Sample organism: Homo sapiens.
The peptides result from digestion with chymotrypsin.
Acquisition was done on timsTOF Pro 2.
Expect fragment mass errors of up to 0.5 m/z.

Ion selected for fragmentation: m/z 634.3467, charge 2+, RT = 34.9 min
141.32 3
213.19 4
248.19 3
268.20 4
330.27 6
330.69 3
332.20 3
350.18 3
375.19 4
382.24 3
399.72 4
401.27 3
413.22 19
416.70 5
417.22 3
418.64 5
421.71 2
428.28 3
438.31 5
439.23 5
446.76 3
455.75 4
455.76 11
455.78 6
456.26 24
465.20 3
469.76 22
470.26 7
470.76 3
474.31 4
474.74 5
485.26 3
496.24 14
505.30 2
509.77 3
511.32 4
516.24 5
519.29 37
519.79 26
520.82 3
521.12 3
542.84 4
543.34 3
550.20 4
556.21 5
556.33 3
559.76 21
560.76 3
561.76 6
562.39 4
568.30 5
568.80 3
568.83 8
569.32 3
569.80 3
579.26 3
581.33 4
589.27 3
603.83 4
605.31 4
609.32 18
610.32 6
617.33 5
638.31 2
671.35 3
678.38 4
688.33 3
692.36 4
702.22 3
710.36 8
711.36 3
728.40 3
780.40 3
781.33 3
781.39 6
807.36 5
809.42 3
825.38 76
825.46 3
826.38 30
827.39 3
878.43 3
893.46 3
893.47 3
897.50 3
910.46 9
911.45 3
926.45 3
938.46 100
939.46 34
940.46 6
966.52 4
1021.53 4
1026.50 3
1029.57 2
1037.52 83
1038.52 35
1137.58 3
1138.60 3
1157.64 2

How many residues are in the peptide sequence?
12 amino acid residues.

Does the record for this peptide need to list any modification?
No, none.

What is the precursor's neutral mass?
1266.679 Da, the result of (m/z minus 1.00728) times 2.

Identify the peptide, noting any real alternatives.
{"THEAGITDIVVL": "99%"}

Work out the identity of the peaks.
938.46 → b9
1037.52 → b10
825.38 → b8
519.29 → b10²⁺
1038.52 → b10 13C
939.46 → b9 13C
469.76 → b9²⁺
559.76 → b11-H2O²⁺
413.22 → b8²⁺
609.32 → b6
496.24 → b5
910.46 → a9
568.83 → b11²⁺
710.36 → b7
610.32 → b6 13C
330.27 → y3
807.36 → b8-H2O
439.23 → b4
213.19 → y2-H2O
692.36 → b7-H2O
350.18 → b3-H2O
711.36 → b7 13C
1029.57 → y10

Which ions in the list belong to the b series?
b4, b5, b6, b7, b8, b9, b10 and b11.